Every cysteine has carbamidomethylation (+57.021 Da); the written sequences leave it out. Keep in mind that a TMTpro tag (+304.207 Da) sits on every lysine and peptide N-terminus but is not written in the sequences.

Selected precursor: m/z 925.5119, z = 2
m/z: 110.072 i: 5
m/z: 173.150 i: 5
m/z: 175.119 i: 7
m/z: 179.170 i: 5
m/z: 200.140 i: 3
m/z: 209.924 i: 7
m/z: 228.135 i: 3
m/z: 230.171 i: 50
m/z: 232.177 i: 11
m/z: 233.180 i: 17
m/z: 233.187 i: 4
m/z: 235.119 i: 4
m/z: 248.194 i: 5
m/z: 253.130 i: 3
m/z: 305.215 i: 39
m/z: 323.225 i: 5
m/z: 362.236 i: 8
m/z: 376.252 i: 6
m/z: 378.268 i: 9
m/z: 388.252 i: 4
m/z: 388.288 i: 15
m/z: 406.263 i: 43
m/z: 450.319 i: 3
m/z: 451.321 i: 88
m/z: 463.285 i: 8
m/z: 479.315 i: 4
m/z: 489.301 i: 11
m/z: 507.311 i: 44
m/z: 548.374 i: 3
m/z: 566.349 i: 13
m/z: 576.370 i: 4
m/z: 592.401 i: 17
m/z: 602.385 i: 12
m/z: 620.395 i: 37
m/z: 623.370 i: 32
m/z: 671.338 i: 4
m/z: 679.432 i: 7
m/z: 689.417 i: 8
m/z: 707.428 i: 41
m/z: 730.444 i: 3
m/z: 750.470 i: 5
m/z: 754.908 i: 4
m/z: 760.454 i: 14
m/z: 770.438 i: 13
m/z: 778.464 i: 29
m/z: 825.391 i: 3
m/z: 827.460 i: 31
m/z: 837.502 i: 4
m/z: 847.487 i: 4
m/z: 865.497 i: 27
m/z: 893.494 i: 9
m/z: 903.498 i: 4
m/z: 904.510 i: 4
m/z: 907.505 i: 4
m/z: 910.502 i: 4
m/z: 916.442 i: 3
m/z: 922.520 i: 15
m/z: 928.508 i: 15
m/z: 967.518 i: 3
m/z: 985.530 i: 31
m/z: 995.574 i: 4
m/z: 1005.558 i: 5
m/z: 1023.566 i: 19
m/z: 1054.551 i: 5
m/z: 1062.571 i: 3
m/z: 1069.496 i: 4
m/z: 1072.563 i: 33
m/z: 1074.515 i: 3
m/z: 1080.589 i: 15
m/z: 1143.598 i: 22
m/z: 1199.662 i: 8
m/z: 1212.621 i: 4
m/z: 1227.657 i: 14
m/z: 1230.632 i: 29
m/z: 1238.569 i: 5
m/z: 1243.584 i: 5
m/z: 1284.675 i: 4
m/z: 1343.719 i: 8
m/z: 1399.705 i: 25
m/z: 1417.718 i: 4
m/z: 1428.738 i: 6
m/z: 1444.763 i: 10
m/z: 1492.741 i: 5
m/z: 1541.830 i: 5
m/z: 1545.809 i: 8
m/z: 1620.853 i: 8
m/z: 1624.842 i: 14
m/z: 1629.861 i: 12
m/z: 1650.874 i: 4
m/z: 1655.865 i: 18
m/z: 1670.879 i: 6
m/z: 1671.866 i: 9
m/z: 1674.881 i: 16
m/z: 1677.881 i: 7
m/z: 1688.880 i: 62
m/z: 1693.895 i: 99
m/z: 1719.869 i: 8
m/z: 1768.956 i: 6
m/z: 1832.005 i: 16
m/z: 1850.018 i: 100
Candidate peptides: {"TTLSASGTGFGDK": "99%"}
Mods: only the fixed ones
Molecular formula: C68[13C]14H134N16[15N]4O27
Error: +0.8 ppm
Intensity explained: 62%
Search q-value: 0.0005
Protein: Nuclear pore complex protein Nup153 (NUP153, P49790)
Observed mass: 1849.009 Da
Order not fixed by the main ion series: none
Peak annotations:
- y(1), 451.321
- y(2), 566.349
- y(3), 623.370
- y(4), 770.438
- y(5), 827.460
- y(6), 928.508
- y(7), 985.530
- y(8), 1072.563
- y(9), 1143.598
- y(10), 1230.632
- y(11), 1343.719
- y(12), 1444.763
- b(1), 406.263
- b(2), 507.311
- b(3), 620.395
- b(4), 707.428
- b(5), 778.464
- b(6), 865.497
- b(7), 922.520
- b(8), 1023.566
- b(9), 1080.589
- b(10), 1227.657
- b(11), 1284.675
- b(12), 1399.705
- y(6)-H2O, 910.502
- y(7)-H2O, 967.518
- y(8)-H2O, 1054.551
- y(10)-H2O, 1212.621
- b(2)-H2O, 489.301
- b(3)-H2O, 602.385
- b(4)-H2O, 689.417
- b(5)-H2O, 760.454
- b(6)-H2O, 847.487
- b(7)-H2O, 904.510
- b(8)-H2O, 1005.558
- b(9)-H2O, 1062.571
- a(1), 378.268
- a(2), 479.315
- a(3), 592.401
- a(4), 679.432
- a(5), 750.470
- a(6), 837.502
- a(8), 995.574
- a(10), 1199.662
- precursor, 1850.018
- intact tag, 305.215

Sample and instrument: The sample derives from Homo sapiens. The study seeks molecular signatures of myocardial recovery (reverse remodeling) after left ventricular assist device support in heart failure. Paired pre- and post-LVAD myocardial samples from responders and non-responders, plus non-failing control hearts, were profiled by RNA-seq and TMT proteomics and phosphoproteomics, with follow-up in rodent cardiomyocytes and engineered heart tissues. enzyme=trypsin. Acquisition instrument: Q Exactive HF-X. Note that fragments of known charge are reported as if singly charged.